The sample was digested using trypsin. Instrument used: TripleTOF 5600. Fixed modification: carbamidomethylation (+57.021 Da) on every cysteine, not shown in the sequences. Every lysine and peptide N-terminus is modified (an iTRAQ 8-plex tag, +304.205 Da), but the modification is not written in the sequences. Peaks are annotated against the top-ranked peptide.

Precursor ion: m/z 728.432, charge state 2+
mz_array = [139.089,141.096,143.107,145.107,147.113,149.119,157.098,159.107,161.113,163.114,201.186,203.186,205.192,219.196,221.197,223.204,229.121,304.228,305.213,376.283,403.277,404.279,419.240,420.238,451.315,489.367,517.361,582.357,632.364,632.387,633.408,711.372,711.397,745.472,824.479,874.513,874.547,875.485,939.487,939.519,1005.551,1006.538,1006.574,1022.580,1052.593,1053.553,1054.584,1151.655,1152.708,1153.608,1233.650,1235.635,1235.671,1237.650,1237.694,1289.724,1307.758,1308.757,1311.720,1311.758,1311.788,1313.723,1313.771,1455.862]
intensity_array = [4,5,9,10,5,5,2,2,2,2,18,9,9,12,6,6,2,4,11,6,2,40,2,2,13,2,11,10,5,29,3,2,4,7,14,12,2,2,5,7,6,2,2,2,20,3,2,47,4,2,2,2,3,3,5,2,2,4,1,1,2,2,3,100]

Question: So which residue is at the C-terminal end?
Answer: Lysine, K.

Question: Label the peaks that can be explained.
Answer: 451.315 (y1); 582.357 (y2); 711.397 (y3); 824.479 (y4); 1052.593 (y6); 404.279 (b1); 517.361 (b2); 632.387 (b3); 745.472 (b4); 874.513 (b5); 1005.551 (b6); 376.283 (a1); 489.367 (a2); 1455.862 (prec); 305.213 (intact tag)

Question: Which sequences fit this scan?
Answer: VLDLEMK
Certainty: almost certain, 99%